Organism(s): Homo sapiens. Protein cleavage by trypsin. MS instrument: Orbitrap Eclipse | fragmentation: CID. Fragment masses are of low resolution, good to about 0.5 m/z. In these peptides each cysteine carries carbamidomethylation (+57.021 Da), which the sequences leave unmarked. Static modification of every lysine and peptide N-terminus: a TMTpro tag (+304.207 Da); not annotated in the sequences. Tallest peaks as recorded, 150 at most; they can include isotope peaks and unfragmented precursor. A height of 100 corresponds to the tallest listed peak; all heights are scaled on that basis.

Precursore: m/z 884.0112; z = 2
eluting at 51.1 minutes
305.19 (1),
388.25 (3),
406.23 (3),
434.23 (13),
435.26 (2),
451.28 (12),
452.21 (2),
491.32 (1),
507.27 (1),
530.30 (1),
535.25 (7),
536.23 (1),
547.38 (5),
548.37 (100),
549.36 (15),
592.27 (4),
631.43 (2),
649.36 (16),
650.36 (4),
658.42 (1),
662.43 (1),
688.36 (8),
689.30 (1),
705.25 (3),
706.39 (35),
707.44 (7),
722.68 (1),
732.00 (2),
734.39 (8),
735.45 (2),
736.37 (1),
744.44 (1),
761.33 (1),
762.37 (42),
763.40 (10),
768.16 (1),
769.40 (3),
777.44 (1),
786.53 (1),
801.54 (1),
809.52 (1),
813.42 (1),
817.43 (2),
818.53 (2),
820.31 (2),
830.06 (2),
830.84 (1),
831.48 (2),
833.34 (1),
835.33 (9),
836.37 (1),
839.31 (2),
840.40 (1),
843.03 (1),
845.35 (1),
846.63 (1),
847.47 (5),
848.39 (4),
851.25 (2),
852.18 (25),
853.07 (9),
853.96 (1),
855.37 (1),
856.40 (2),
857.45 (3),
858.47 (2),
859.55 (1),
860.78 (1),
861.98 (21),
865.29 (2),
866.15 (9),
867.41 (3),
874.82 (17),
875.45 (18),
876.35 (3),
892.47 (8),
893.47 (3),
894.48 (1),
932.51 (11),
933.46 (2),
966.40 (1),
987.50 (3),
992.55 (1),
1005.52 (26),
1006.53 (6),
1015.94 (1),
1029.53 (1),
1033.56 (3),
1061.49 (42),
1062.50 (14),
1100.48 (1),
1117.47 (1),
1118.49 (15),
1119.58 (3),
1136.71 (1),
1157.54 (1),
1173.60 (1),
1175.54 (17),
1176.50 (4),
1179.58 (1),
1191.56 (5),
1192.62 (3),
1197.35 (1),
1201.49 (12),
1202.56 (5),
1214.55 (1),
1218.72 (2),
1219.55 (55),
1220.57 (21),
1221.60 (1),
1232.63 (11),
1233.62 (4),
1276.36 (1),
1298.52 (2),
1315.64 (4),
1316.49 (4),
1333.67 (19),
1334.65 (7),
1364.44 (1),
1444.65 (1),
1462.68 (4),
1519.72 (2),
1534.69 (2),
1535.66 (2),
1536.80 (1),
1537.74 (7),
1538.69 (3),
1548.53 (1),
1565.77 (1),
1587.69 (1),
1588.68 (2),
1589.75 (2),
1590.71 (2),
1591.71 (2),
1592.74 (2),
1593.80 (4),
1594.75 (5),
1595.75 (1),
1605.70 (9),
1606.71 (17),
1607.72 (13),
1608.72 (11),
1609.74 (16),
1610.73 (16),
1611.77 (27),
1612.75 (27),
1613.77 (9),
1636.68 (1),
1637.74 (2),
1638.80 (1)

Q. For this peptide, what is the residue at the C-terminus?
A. Lysine, symbol K.

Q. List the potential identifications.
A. {"ETGGILGEGTPK": "very strong, 99%"}

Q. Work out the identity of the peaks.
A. 548.37 is y2, 1219.55 is b10, 762.37 is b5, 1061.49 is b8, 706.39 is y4, 1005.52 is y7, 1220.57 is b10 iso1, 1333.67 is y11, 1175.54 is y9, 874.82 is p-H2O^2, 649.36 is y3 or b4, 549.36 is y2 iso1, 1118.49 is b9, 1062.50 is b8 iso1, 434.23 is b1, 1201.49 is b10-H2O, 451.28 is y1, 932.51 is b7, 1232.63 is y10, 763.40 is b5 iso1, 835.33 is y5, 892.47 is y6, 734.39 is a5, 688.36 is y4-H2O, 535.25 is b2, 1334.65 is y11 iso1, 707.44 is y4 iso1, 1006.53 is y7 iso1, 1191.56 is a10, 847.47 is a6, 1176.50 is y9 iso1, 592.27 is b3, 1316.49 is b11, 1233.62 is y10 iso1, 1315.64 is y11-H2O, 893.47 is y6 iso1, 1119.58 is b9 iso1, 857.45 is b6-H2O, 406.23 is a1, 1033.56 is a8, 987.50 is y7-H2O, 452.21 is y1 iso1, 435.26 is b1 iso1, 933.46 is b7 iso1, 858.47 is b6-H2O iso1, 836.37 is y5 iso1, 536.23 is b2 iso1, 689.30 is y4-H2O iso1